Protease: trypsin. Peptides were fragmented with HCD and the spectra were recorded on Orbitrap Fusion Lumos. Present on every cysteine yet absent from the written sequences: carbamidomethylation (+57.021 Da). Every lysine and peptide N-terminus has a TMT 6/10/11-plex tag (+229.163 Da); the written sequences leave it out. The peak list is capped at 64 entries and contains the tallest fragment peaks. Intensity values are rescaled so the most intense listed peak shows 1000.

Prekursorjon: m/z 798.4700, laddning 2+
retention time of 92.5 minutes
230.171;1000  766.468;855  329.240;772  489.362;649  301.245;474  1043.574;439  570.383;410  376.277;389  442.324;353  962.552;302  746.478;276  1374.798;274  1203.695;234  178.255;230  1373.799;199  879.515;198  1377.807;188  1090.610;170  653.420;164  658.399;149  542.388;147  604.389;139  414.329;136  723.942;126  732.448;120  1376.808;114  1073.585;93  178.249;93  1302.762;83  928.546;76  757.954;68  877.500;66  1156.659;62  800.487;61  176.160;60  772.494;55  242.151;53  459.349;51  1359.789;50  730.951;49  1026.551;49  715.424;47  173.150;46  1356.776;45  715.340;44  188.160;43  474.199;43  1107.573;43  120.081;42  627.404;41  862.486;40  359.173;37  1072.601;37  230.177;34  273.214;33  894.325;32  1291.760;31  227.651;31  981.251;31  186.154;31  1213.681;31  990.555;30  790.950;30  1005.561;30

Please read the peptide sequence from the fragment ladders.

For precursor m/z 798.4700 and charge 2+: neutral mass 1594.925 Da.

y series, read from the C-terminus, beginning at water plus a proton (19.018):
y1 376.277: +357.259 = K(+229.16)
y2 489.362: +113.085 = L/I
y3 604.389: +115.027 = D
y4 732.448: +128.059 = Q
y5 879.515: +147.067 = F
y6 1026.551: +147.036 = M(+15.99)
End of the y ladder to MH+: 569.38 = a gap of unknown composition

We read the b series from the N-terminus, starting from a proton (1.007):
b1 329.240: +328.233 = V with the terminal +229.16
b2 442.324: +113.084 = L/I
b3 570.383: +128.059 = Q
b? 1107.573: +537.190 = a gap of unknown composition
(MH+ - H2O) less the final b ion: 470.35 = a gap that could be K(+229.16) + L/I

The spectrum matches VIQM[Oxidation]FQDIK, whose calculated mass is 1594.916 Da. The steps do not tell L from I, so the letters chosen there are not shown by the ladders.

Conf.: 99%
Peaks accounted for: 120.081: imm. F; 230.171: tag ion; 301.245: a1; 329.240: b1; 376.277: y1; 414.329: a2; 442.324: b2; 489.362: y2; 542.388: a3; 570.383: b3; 604.389: y3; 653.420: b4-CH4SO; 715.424: y4-NH3; 732.448: y4; 766.468: prec-CH4SO++; 800.487: b5-CH4SO; 862.486: y5-NH3; 879.515: y5; 928.546: b6-CH4SO; 962.552: y6-CH4SO; 1026.551: y6; 1043.574: b7-CH4SO; 1090.610: y7-CH4SO; 1107.573: b7; 1156.659: b8-CH4SO; 1203.695: y8-CH4SO